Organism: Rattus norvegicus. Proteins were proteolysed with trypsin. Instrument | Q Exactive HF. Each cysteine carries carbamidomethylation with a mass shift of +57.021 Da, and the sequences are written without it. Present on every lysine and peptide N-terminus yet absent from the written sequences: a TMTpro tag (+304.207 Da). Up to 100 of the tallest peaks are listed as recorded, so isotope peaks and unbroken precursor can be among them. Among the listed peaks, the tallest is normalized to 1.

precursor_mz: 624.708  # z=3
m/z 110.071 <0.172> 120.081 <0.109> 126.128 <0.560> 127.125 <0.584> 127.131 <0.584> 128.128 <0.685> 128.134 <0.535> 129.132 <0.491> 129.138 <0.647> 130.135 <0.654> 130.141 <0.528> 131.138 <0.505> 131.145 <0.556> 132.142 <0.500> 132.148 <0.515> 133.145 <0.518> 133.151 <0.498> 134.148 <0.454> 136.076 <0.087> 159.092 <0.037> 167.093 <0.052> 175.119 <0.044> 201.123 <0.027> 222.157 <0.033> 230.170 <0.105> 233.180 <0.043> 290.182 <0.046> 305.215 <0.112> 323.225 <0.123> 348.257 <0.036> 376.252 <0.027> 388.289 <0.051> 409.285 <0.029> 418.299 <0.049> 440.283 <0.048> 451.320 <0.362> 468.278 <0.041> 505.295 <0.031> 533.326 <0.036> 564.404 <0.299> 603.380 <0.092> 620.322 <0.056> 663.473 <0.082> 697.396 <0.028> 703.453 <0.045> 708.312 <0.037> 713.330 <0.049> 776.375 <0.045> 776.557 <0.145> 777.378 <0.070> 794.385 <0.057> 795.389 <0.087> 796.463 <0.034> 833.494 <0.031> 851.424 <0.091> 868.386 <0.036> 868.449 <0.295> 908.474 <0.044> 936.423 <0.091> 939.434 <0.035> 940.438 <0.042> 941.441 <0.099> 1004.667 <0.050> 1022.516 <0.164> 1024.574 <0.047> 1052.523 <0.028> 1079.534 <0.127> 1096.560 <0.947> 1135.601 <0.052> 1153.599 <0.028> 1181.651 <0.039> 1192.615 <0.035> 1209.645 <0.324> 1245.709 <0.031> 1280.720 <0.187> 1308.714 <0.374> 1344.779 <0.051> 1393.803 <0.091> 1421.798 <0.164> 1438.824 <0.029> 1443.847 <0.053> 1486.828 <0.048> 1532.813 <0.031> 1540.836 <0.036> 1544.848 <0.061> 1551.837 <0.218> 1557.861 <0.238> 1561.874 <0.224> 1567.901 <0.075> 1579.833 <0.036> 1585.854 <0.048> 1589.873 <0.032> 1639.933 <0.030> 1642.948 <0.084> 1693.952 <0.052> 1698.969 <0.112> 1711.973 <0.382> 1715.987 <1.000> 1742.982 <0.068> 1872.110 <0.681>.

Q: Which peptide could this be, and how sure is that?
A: YREDLDLVLK
Reliability: 99%

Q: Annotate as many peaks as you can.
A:
* 1096.560 = b6
* 128.128 = reporter
* 1872.110 = precursor
* 130.135 = reporter
* 129.138 = reporter
* 127.131 = reporter
* 127.125 = reporter
* 126.128 = reporter
* 131.145 = reporter
* 128.134 = reporter
* 130.141 = reporter
* 133.145 = reporter
* 132.148 = reporter
* 131.138 = reporter
* 132.142 = reporter
* 133.151 = reporter
* 129.132 = reporter
* 134.148 = reporter
* 1308.714 = b8
* 451.320 = y1
* 1209.645 = b7
* 564.404 = y2
* 868.449 = b4
* 1280.720 = a8
* 1421.798 = b9
* 776.557 = y4
* 1079.534 = b6-17
* 305.215 = whole tag
* 1393.803 = a9
* 851.424 = b4-17
* 136.076 = imm(Y)
* 663.473 = y3
* 1004.667 = y6
* 440.283 = a1
* 468.278 = b1
* 1181.651 = a7
* 1192.615 = b7-17

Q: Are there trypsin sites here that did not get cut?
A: The peptide has 1, after R2.

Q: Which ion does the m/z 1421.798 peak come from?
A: Identity of m/z 1421.798: b9 - the first 9 residues (YREDLDLVL), charge 1+.

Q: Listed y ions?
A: y1, y2, y3, y4 and y6.

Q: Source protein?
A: Multidrug resistance-associated protein 1 (Abcc1, Q8CG09), residues 1303 to 1312; number of other genes with the same peptide: 2.